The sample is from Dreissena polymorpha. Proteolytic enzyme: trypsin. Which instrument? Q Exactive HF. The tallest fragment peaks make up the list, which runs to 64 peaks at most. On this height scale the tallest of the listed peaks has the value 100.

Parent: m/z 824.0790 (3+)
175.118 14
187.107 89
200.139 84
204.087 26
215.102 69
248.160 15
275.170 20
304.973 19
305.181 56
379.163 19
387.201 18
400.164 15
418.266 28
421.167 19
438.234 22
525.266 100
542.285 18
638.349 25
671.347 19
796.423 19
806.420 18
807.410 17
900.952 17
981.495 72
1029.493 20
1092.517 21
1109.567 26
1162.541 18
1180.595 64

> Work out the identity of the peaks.
248.160 is y2 +TK; 305.181 is y3 +G; 418.266 is y4 +I; 638.349 is y6 +GY; 796.423 is y8 +SA; 981.495 is y10 +GQ; 1109.567 is y11 +Q; 1180.595 is y12 +A; 215.102 is b2 +DV; 542.285 is b5 +AKQ; 671.347 is b6 +E; 1162.541 is b10; 1092.517 is y11-NH3; 525.266 is b5-NH3; 187.107 is a2; 200.139 is int AK; 379.163 is int SAGY

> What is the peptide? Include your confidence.
DVAKQEYEQAKAQGQSAGYIGTK (confidence 99%)